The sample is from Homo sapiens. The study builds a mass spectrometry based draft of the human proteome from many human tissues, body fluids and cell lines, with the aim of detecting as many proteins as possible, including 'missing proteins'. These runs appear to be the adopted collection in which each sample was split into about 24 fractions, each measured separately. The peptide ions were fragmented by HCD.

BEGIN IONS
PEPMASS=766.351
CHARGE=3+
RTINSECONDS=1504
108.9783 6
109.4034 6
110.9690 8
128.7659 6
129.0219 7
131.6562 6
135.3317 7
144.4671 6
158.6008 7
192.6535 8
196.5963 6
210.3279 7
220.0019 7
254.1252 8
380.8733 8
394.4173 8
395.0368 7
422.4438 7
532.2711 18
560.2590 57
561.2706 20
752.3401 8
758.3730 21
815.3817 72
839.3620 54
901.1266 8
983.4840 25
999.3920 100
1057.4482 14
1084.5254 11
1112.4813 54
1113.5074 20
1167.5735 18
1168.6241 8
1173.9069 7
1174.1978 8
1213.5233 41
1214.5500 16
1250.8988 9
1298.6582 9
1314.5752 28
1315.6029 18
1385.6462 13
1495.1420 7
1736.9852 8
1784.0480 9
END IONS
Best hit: RGC(cam)SVPTGPATTIC(cam)SSDKSC(cam)R (confidence 90%)
Mods: carbamidomethylation on C3, carbamidomethylation on C14 and carbamidomethylation on C20; Calculated monoisotopic mass: 2296.0358 Da; Share of listed intensity explained: 64%; Backbone bonds with an ion: 9 of 20; Protein: Keratin-associated protein 3-3 (KRTAP3-3, Q9BYR6); Neutral mass: 2296.031 Da; Order taken from the database: R1-V5, P6-T7, P9-A10, S16-R21
Assigned peaks:
532.27	y4-H2O
560.26	b5
752.34	y6
758.37	b7
815.38	b8
839.36	y7
983.48	b10
999.39	y8
1084.53	b11
1112.48	y9
1167.57	b12-H2O
1213.52	y10
1298.66	b13
1314.58	y11